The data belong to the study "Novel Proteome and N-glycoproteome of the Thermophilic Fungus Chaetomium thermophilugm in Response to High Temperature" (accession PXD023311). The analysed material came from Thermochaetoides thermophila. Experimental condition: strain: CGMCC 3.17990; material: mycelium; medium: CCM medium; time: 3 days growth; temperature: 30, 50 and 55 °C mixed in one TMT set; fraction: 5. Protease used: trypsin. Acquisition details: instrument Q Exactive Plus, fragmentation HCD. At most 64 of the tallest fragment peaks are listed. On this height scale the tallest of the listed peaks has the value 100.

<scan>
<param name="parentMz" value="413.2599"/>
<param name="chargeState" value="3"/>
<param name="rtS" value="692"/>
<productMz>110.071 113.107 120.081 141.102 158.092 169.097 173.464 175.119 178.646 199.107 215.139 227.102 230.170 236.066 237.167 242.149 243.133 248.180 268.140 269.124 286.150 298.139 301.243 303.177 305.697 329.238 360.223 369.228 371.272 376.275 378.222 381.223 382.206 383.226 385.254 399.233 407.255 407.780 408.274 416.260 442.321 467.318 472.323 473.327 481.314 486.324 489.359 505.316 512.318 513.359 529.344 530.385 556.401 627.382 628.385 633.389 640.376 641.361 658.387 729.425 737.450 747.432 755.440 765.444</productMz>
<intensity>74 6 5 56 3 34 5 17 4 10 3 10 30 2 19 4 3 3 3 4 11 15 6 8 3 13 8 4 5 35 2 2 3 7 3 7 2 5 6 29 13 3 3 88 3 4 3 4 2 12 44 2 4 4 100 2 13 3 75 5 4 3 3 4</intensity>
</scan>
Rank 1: [TMT6plex]-VLADHPK[TMT6plex]
Conf.: 0.99
Mods: a TMT 6/10/11-plex tag on the N-terminus and a TMT 6/10/11-plex tag on K7
Theoretical neutral mass: 1236.7596 Da
Precursor mass error: -1.4 ppm
Matched intensity: 47%
Cleavages seen: 6 of 6
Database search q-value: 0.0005
Taxon: Chaetomium thermophilum
Observed mass: 1236.758 Da
Fragment annotation:
- imm H, 110.071
- cleaved tag, 230.170
- y2^2+, 237.167
- a1, 301.243
- y3^2+, 305.697
- b1, 329.238
- y1, 376.275
- b5^2+, 383.226
- p-H2O^3+, 407.255
- b2, 442.321
- y2, 473.327
- b3, 513.359
- b4, 628.385
- a5, 737.450
- b5-H2O, 747.432
- b5, 765.444